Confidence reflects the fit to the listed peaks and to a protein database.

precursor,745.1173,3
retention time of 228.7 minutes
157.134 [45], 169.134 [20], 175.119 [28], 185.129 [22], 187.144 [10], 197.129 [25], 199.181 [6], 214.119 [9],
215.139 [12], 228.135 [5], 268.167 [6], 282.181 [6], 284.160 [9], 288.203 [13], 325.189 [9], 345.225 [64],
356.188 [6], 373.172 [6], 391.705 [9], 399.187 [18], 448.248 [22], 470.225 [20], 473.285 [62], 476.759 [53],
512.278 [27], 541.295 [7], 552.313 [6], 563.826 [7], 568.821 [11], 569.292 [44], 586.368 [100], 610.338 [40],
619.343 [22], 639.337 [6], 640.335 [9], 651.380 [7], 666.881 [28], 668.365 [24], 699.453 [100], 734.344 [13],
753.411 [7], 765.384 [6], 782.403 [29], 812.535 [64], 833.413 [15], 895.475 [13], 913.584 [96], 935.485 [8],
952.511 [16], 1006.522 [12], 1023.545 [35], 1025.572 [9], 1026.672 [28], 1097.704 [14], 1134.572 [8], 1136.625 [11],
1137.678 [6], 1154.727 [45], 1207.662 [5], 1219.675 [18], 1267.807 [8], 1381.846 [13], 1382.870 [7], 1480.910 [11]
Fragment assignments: 175.119 is y1, 288.203 is y2, 345.225 is y3, 473.285 is y4, 586.368 is y5, 699.453 is y6, 812.535 is y7, 913.584 is y8, 1026.672 is y9, 1097.704 is y10, 1154.727 is y11, 1267.807 is y12, 1381.846 is y13, 1480.910 is y14, 185.129 is b2, 282.181 is b3, 753.411 is b8, 1136.625 is b12, 1207.662 is b13, 157.134 is a2, 169.134 is int(PV-CO), 187.144 is int(LT-CO), 197.129 is int(PV), 214.119 is int(VN), 215.139 is int(LT), 228.135 is int(NL), 284.160 is int(PVS), 373.172 is int(VSDA), 399.187 is int(PVSD), 470.225 is int(PVSDA), 569.292 is int(PVSDAV)
Possible identities: {"AIPVSDAVVNLGALTLLLQGLR": "99%"}
Molecular formula: C101H177N27O29 | Matched intensity: 65% | Bond coverage: 16 of 21 | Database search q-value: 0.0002 | Observed mass: 2232.330 Da | Order not fixed by the main ion series: A1-I2, V4-V8

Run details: Experimental condition: organism: Synechococcus; treatment: cyanophage infection. The protease here was trypsin. Spectra were recorded on Q Exactive using HCD fragmentation.